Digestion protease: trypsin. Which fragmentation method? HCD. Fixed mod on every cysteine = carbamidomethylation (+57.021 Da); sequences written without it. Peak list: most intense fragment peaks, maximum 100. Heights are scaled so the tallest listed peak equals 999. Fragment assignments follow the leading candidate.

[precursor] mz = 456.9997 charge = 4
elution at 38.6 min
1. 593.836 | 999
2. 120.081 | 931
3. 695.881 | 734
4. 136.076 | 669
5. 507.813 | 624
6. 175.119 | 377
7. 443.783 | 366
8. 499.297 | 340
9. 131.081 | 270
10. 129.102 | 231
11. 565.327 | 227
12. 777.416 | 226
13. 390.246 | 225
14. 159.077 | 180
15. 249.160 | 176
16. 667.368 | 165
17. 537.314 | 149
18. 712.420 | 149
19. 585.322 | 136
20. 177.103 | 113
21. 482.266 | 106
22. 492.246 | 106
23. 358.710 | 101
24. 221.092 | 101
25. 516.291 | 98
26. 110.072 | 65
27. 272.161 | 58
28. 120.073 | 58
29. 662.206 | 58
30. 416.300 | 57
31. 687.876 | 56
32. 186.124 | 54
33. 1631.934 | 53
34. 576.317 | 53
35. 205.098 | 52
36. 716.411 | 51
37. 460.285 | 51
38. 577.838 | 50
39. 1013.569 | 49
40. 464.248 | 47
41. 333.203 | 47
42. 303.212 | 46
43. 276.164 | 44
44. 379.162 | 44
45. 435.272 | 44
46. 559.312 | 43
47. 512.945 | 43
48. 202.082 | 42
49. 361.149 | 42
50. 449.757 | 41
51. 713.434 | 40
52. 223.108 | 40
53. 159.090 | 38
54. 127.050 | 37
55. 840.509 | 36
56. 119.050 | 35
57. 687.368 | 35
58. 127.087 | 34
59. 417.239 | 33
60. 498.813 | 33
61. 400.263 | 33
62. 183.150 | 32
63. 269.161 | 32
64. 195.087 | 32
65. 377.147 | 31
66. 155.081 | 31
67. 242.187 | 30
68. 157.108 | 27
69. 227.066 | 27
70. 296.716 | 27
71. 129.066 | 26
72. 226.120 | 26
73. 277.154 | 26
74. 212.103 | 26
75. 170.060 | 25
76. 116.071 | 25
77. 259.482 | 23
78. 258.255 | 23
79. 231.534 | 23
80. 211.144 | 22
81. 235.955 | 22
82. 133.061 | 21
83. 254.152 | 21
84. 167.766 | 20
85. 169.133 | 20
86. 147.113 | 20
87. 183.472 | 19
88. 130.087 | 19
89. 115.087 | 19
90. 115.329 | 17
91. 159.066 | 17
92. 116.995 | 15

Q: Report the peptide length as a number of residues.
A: 16 residues in total.

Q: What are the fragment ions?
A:
| m/z | ion |
|---|---|
| 120.081 | immonium F |
| 131.081 | a2+ |
| 136.076 | immonium Y |
| 157.108 | y1-H2O+ |
| 159.077 | b2+ |
| 175.119 | y1+ |
| 177.103 | int GF-CO |
| 202.082 | int SN |
| 205.098 | int GF |
| 221.092 | int YG |
| 242.187 | int KL |
| 249.160 | int IY-CO |
| 254.152 | b3-H2O+ |
| 272.161 | b3+ |
| 277.154 | int IY |
| 377.147 | int GFGD |
| 400.263 | y6++ |
| 416.300 | y3+ |
| 435.272 | y7-NH3++ |
| 443.783 | y7++ |
| 464.248 | a5+ |
| 492.246 | b5+ |
| 498.813 | y8-H2O++ |
| 499.297 | y8-NH3++ |
| 507.813 | y8++ |
| 565.327 | y9++ |
| 585.322 | y10-NH3++ |
| 593.836 | y10++ |
| 667.368 | y11++ |
| 687.368 | y12-NH3++ |
| 687.876 | y12-NH3++ isotope |
| 695.881 | y12++ |
| 777.416 | y13++ |

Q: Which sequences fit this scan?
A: SAIYGFGDQSNLRKLR (confidence 0.99)